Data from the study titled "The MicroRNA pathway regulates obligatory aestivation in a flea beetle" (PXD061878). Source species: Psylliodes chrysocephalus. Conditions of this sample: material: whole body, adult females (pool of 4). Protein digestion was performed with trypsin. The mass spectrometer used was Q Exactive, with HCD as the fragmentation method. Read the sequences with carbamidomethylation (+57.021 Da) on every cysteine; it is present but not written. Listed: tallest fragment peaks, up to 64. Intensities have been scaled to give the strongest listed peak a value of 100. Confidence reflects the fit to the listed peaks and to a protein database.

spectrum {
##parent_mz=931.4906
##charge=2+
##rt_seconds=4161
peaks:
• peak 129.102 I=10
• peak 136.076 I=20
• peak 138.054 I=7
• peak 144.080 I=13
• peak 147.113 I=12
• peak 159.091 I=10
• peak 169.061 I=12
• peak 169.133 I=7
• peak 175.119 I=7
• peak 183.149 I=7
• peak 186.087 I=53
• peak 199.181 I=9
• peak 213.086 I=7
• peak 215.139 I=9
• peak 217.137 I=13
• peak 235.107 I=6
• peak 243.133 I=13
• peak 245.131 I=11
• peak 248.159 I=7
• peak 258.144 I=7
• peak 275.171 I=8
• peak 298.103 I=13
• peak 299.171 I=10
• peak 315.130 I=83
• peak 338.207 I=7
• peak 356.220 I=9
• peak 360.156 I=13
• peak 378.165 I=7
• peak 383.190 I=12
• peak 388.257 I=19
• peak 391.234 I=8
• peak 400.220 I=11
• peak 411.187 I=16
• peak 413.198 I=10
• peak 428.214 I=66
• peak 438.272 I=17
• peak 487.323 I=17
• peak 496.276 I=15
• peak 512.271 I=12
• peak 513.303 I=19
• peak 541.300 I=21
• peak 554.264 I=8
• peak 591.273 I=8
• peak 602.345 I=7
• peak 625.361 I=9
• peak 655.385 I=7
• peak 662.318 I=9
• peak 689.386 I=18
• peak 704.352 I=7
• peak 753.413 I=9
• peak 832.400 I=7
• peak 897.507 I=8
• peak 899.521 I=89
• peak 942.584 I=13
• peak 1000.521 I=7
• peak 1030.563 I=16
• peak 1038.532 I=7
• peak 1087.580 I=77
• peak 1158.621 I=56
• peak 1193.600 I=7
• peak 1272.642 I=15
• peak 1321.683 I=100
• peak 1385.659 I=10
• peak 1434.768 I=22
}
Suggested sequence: GQELIYAGMPISDVLQK (confident, 99%)
Calculated monoisotopic mass: 1860.9655 Da
Share of listed intensity explained: 74%
Backbone bonds with an ion: 14 of 16
Species: Psylliodes chrysocephalus
Order not fixed by the main ion series: G1-Q2, P10-I11
Labelled peaks:
- y12, 1321.683
- y8, 899.521
- b3, 315.130
- y10, 1087.580
- b4, 428.214
- y11, 1158.621
- b2, 186.087
- y13, 1434.768
- b5, 541.300
- imm. Y, 136.076
- a5, 513.303
- y3, 388.257
- y6, 689.386
- y4, 487.323
- b4-NH3, 411.187
- y9, 1030.563
- b3-NH3, 298.103
- int EL, 243.133
- y1, 147.113
- b2-NH3, 169.061
- int PISDV, 512.271
- a4, 400.220
- y1-H2O, 129.102
- int EL-CO, 215.139
- int ELI, 356.220
- int PISDVL, 625.361
- y2, 275.171
- b6, 704.352
- y5, 602.345
- int ELI-H2O, 338.207
- y2-NH3, 258.144
- int YA, 235.107